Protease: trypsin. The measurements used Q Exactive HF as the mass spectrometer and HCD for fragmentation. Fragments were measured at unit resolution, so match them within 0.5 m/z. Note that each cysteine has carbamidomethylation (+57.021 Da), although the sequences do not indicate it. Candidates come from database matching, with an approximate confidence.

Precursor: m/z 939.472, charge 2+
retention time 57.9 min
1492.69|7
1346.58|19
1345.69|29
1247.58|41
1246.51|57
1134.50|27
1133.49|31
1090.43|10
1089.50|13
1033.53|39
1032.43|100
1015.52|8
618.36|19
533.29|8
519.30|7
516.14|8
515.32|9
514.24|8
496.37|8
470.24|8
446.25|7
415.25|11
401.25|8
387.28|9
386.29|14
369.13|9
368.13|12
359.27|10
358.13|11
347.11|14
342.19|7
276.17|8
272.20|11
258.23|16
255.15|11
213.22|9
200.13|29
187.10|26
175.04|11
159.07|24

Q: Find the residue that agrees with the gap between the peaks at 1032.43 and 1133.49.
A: The residue matching the gap of 101.06 is threonine (T), residue mass 101.05.

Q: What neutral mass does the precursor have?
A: From (m/z − 1.00728) × 2 we get 1876.929 Da.

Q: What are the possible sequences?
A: SVAQFVLTPSTEVCSPR (prob. 0.99)

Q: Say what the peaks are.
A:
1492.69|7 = y13
1346.58|19 = y12 M+1
1345.69|29 = y12
1247.58|41 = y11 M+1
1246.51|57 = y11
1134.50|27 = y10 M+1
1133.49|31 = y10
1090.43|10 = ?
1089.50|13 = ?
1033.53|39 = y9 M+1
1032.43|100 = y9
1015.52|8 = y9-NH3
618.36|19 = y5
533.29|8 = b5
519.30|7 = y4
516.14|8 = ?
515.32|9 = b5-H2O
514.24|8 = ?
496.37|8 = ?
470.24|8 = ?
446.25|7 = ?
415.25|11 = ?
401.25|8 = ?
387.28|9 = ?
386.29|14 = b4
369.13|9 = ?
368.13|12 = b4-H2O
359.27|10 = ?
358.13|11 = a4
347.11|14 = ?
342.19|7 = y3-NH3
276.17|8 = ?
272.20|11 = y2
258.23|16 = b3
255.15|11 = y2-NH3
213.22|9 = ?
200.13|29 = ?
187.10|26 = b2
175.04|11 = y1
159.07|24 = a2

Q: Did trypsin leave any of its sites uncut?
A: It has none.